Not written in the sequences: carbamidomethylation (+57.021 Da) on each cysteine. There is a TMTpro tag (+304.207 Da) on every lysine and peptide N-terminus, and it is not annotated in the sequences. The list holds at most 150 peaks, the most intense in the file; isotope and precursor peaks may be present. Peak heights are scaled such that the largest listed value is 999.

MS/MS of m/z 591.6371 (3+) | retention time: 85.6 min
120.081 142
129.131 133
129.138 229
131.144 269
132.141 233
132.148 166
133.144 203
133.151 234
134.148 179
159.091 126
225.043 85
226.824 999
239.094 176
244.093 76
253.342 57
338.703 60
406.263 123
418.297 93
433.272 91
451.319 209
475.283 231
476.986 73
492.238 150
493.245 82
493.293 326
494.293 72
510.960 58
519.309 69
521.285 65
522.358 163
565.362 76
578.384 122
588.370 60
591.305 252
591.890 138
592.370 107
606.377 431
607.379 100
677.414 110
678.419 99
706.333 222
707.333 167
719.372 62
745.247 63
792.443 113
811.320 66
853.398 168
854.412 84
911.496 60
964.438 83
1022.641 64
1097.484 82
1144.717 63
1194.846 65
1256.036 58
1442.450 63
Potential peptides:
1. TSLADQFDVWMR (99%)
Modifications: only the fixed ones; Elemental formula: C73[13C]7H122N18[15N]2O23S; Backbone bonds with an ion: 8 of 11; Protein: Uncharacterized protein (Bd1948, Q6MLQ9); Species: Bdellovibrio bacteriovorus; Order not fixed by the main ion series: D8-V9, W10-R12
Ion assignments:
120.081: F immonium
129.131: reporter
129.138: reporter
131.144: reporter
132.141: reporter
132.148: reporter
133.144: reporter
133.151: reporter
134.148: reporter
159.091: W immonium
244.093: int(DQ)
406.263: b1
475.283: b2-H2O
492.238: y3
493.245: y3 iso1
493.293: b2
494.293: b2 iso1
578.384: a3
588.370: b3-H2O
606.377: b3
607.379: b3 iso1
677.414: b4
678.419: b4 iso1
706.333: y5
707.333: y5 iso1
792.443: b5
853.398: y6
964.438: y7-NH3

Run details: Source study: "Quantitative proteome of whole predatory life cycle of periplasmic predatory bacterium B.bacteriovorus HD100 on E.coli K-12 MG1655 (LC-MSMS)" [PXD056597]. Taxonomy: Bdellovibrio bacteriovorus HD100. Recorded for this sample: strain: HD100 and K-12 MG1655; material: cell pellet; genotype: wild type; medium: Ca/HEPES buffer. Protease for the digest: trypsin. Measured on Orbitrap Fusion Lumos.